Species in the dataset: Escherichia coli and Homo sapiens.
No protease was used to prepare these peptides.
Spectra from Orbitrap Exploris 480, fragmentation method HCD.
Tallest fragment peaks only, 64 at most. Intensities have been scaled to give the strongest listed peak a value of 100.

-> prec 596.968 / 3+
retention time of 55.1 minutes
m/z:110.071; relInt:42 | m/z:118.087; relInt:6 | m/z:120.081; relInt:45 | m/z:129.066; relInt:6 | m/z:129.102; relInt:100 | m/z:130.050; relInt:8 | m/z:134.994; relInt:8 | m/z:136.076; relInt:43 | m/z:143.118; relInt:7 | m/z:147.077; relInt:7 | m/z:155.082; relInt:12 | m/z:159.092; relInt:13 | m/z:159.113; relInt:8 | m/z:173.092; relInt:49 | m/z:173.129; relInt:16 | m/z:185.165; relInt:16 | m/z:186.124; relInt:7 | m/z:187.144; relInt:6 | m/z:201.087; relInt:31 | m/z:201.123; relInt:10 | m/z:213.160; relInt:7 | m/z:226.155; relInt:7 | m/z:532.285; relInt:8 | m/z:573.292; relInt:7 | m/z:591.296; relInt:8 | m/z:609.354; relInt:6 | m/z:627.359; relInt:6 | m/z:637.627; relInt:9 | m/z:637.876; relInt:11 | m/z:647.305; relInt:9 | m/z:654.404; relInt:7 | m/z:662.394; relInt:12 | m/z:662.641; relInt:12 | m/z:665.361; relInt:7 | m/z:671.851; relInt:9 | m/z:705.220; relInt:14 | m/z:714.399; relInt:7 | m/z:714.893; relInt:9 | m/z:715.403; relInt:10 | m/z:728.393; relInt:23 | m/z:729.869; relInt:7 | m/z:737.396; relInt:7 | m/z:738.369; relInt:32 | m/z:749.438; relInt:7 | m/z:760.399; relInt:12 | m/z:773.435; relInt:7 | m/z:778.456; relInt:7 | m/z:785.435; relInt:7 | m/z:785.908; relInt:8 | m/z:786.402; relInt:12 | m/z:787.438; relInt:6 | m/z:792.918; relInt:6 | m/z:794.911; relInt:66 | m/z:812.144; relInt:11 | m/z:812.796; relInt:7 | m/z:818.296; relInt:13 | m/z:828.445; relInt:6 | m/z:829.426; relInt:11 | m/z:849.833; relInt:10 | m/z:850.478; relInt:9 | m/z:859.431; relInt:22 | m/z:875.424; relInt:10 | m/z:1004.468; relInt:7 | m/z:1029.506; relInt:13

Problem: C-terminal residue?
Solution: D, aspartate.

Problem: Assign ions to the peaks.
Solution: 532.285 y4 | 647.305 y5 | 760.399 y6 | 875.424 y7 | 1004.468 y8 | 738.369 y12^2+ | 794.911 y13^2+ | 859.431 y14^2+ | 573.292 y14^3+ | 201.087 b2 | 785.435 b7 | 1029.506 b9 | 785.908 y13-18^2+ | 786.402 y13-17^2+ | 173.092 a2 | 591.296 parent-17^3+

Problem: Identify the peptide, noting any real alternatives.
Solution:
#1 AEIARLMEDLDRNKD	99%